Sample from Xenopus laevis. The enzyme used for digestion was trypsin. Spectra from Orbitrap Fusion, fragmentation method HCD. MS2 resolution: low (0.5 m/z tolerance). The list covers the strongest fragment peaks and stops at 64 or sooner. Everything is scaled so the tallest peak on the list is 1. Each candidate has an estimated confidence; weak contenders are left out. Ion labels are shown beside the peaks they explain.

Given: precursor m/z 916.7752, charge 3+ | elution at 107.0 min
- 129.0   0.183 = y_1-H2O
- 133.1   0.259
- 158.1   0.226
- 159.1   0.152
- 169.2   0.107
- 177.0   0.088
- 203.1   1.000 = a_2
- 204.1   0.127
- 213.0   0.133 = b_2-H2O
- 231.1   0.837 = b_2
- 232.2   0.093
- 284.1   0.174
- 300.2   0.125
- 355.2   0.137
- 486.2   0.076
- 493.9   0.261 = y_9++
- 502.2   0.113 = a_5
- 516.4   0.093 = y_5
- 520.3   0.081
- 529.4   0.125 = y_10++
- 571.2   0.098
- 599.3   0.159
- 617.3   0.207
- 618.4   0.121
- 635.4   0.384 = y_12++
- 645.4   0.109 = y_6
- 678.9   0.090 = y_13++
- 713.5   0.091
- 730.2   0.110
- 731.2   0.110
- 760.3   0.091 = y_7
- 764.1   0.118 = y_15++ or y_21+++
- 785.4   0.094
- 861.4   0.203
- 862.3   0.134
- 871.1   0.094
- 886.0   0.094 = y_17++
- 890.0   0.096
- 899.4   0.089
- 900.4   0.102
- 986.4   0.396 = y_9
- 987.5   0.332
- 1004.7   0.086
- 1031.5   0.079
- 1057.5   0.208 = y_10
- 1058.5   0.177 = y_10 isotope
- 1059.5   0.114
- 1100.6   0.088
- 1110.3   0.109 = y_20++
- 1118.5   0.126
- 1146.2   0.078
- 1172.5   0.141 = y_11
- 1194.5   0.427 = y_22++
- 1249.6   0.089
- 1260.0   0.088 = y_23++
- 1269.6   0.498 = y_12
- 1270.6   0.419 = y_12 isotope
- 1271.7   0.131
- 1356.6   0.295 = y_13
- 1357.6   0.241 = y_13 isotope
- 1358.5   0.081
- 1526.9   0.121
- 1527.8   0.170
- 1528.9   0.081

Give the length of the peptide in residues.
It contains 25 residues.

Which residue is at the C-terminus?
Lysine (K).

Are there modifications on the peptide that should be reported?
Negative.

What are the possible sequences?
MVMPAWFDLMGLSPDAPEDEAGIKK
Match probability: 99%
Also possible: nothing close

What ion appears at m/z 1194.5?
The peak at m/z 1194.5 belongs to y_22++, i.e. the last 22 residues (PAWFDLMGLSPDAPEDEAGIKK), charge 2+.

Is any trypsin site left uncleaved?
After K24; 1 in total.

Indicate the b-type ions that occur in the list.
b2.